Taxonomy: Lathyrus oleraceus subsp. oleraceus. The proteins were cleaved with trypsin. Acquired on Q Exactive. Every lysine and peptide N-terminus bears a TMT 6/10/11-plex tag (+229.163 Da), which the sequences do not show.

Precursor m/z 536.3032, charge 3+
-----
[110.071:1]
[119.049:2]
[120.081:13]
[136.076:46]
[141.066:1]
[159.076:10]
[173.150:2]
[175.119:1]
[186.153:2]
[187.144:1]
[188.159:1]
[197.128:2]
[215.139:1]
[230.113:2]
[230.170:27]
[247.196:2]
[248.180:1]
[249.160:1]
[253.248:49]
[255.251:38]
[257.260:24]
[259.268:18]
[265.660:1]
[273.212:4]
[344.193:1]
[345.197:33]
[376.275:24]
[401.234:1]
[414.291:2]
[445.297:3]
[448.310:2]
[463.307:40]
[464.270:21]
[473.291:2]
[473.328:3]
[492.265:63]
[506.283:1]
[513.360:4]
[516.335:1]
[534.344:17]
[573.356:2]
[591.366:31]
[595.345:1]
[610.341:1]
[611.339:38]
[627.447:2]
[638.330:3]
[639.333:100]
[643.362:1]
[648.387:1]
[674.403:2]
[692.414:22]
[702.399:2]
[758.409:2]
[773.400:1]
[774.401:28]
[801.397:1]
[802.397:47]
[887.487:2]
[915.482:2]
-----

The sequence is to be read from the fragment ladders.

The precursor ion at m/z 536.3032 carries charge 3+, so its neutral mass is 1605.888 Da.

y series from the C-terminal end, starting value H2O + H+ (19.018):
y1 376.275: +357.257 = K(+229.16)
y2 463.307: +87.032 = S
y3 534.344: +71.037 = A
y4 591.366: +57.022 = G
y5 692.414: +101.048 = T
Intact peptide (MH+) less the final y ion: 914.48 = a stretch of undetermined residues

The b series goes from the N-terminus, and its starting value is a proton (1.007):
b1 345.197: +344.190 = D with the terminal +229.16
b2 492.265: +147.068 = F
b3 639.333: +147.068 = F
b4 802.397: +163.064 = Y
b5 915.482: +113.085 = L/I

Peptide: DFFYITGASK | calculated mass: 1605.881 Da. Caveat: nothing in these steps tells L from I.

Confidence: 0.99
Fragment matches:
639.333 b3
492.265 b2
802.397 b4
136.076 imm(Y)
463.307 y2
611.339 a3
345.197 b1
591.366 y4
774.401 a4
230.170 whole tag
376.275 y1
692.414 y5
464.270 a2
534.344 y3
120.081 imm(F)
159.076 internal TG
445.297 y2-H2O
915.482 b5
197.128 internal IT-H2O
573.356 y4-H2O
887.487 a5
230.113 internal TGA
674.403 y5-H2O
516.335 y3-H2O
187.144 internal IT-CO
141.066 internal TG-H2O
215.139 internal IT